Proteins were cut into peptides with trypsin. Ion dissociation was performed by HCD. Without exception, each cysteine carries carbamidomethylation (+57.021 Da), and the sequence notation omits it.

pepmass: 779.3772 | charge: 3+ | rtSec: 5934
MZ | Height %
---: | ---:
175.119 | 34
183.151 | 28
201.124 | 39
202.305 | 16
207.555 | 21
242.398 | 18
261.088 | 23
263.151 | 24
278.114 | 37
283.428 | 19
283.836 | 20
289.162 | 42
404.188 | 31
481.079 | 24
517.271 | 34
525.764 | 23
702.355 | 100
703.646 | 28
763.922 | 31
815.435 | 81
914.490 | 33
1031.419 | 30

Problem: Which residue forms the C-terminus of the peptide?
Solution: Arginine (R)

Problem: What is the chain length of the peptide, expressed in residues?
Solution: It contains 19 residues.

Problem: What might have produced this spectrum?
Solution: YNMEFFQAYDIVLNALDNR
Match confidence: 99%

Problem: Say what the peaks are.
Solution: y_1 = 175.119, y_2 = 289.162, y_3 = 404.188, y_4 = 517.271, y_6 = 702.355, y_7 = 815.435, y_8 = 914.490, b_2 = 278.114, b_8 = 1031.419, b_2-17 = 261.088